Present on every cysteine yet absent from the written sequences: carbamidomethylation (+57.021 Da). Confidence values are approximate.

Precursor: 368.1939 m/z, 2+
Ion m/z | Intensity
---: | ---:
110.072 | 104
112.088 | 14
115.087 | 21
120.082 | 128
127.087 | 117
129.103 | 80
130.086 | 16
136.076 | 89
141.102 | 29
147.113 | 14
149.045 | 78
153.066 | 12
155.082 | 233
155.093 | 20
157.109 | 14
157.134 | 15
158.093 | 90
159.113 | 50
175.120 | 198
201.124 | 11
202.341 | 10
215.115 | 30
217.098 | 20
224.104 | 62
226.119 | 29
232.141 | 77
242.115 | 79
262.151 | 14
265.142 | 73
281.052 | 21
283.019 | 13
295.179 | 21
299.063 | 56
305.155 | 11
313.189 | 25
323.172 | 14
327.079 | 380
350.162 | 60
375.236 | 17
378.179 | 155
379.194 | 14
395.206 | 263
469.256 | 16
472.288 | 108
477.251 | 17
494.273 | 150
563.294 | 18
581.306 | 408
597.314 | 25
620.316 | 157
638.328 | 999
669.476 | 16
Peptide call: PGSVYGR (prob. 0.99)
Formula: C32H50N10O10
Bond coverage: 6 of 6
Protein match: Structural maintenance of chromosomes protein 1A (SMC1A, Q14683)
Taxon: Homo sapiens
Observed mass: 734.373 Da
Order not fixed by the main ion series: none
Matched peaks:
y(1)	175.120
y(2)	232.141
y(3)	395.206
y(4)	494.273
y(5)	581.306
y(6)	638.328
b(2)	155.082
b(3)	242.115
y(1)-H2O	157.109
y(1)-NH3	158.093
y(2)-NH3	215.115
y(3)-NH3	378.179
y(4)-NH3	477.251
y(5)-H2O	563.294
y(6)-H2O	620.316
b(3)-H2O	224.104
b(4)-H2O	323.172
a(2)	127.087
imm(R-NH3)	112.088
imm(Y)	136.076

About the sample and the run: Sample from Homo sapiens. How were the ions fragmented? By HCD.